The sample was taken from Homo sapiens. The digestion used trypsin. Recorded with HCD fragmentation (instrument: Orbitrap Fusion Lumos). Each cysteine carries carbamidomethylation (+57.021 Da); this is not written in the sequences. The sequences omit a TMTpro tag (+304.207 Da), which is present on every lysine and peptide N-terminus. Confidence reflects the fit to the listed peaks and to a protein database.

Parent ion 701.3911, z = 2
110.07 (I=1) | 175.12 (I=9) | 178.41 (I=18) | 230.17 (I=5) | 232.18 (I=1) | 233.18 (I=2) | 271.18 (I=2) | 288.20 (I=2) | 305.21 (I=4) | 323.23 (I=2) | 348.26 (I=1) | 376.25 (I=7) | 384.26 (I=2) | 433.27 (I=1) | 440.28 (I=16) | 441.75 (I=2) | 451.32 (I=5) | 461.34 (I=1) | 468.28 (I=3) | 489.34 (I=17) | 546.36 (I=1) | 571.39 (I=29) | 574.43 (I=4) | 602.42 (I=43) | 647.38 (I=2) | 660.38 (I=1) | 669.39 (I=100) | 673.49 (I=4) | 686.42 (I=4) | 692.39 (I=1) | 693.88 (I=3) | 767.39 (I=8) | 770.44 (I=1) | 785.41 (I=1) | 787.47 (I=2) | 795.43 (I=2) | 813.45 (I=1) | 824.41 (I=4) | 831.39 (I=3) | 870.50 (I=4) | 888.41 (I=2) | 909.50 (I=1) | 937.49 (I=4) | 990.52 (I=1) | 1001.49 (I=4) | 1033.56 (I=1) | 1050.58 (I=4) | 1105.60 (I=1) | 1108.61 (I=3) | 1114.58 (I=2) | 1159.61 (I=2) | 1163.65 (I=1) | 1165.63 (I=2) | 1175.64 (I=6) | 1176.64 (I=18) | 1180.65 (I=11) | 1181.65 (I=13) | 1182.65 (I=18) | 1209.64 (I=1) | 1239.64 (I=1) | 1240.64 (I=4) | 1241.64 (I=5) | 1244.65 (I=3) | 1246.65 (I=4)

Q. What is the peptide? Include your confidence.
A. YM[Oxidation]TDGILLR
Probability correct: 0.99
Alternative assignments: nothing close

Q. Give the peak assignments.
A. y(1)+ = 175.12 | y(2)-NH3+ = 271.18 | y(2)+ = 288.20 | whole tag = 305.21 | y(3)-NH3+ = 384.26 | a(1)+ = 440.28 | b(1)+ = 468.28 | y(5)+ = 571.39 | y(6)-NH3+ = 669.39 | y(6)+ = 686.42 | prec-H2O++ = 692.39 | b(4)-CH4SO+ = 767.39 | y(7)-NH3+ = 770.44 | y(7)+ = 787.47 | b(5)-CH4SO+ = 824.41 | b(4)+ = 831.39 | y(8)-CH4SO+ = 870.50 | b(5)+ = 888.41 | b(6)-CH4SO+ = 937.49 | b(6)+ = 1001.49 | b(7)-CH4SO+ = 1050.58 | b(7)+ = 1114.58 | b(8)-H2O+ = 1209.64